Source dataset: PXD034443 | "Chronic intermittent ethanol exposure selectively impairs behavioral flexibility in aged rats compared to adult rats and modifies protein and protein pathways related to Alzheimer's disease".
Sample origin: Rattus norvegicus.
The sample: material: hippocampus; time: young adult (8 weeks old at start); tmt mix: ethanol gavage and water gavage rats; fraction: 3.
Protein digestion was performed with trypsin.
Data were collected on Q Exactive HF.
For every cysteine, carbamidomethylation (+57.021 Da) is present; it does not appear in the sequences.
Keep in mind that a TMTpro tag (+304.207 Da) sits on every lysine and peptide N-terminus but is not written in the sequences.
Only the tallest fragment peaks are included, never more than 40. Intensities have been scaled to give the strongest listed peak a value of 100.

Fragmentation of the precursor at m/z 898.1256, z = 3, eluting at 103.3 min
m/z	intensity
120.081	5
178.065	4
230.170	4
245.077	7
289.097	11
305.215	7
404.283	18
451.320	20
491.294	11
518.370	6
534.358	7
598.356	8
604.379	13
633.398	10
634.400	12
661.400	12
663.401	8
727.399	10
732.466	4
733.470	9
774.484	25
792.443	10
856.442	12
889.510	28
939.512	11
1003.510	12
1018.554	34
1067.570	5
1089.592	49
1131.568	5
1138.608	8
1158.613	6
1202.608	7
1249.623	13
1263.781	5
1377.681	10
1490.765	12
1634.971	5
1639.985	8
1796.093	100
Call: WLGLDEACQLAQFEEM(+15.99)K
Conf.: very high
Also possible: none in contention
Matched intensity: 65%
Protein: Bis(5'-nucleosyl)-tetraphosphatase [asymmetrical] (Nudt2, Q6PEC0)
Taxon: Rattus norvegicus
Measured neutral mass: 2691.355 Da
Order not fixed by the main ion series: none
Peak annotations:
* 1089.592 = b7
* 1018.554 = b6
* 889.510 = b5
* 774.484 = b4
* 451.320 = y1
* 604.379 = b2
* 1249.623 = b8
* 1003.510 = y5
* 1490.765 = b10
* 661.400 = b3
* 856.442 = y4
* 491.294 = b1
* 939.512 = y5-CH4SO
* 289.097 = internal CQ
* 792.443 = y4-CH4SO
* 1377.681 = b9
* 727.399 = y3
* 663.401 = y3-CH4SO
* 598.356 = y2
* 1138.608 = y7-CH4SO
* 534.358 = y2-CH4SO
* 245.077 = internal DE
* 1202.608 = y7
* 305.215 = cleaved tag
* 1067.570 = y6-CH4SO
* 1131.568 = y6
* 120.081 = immonium F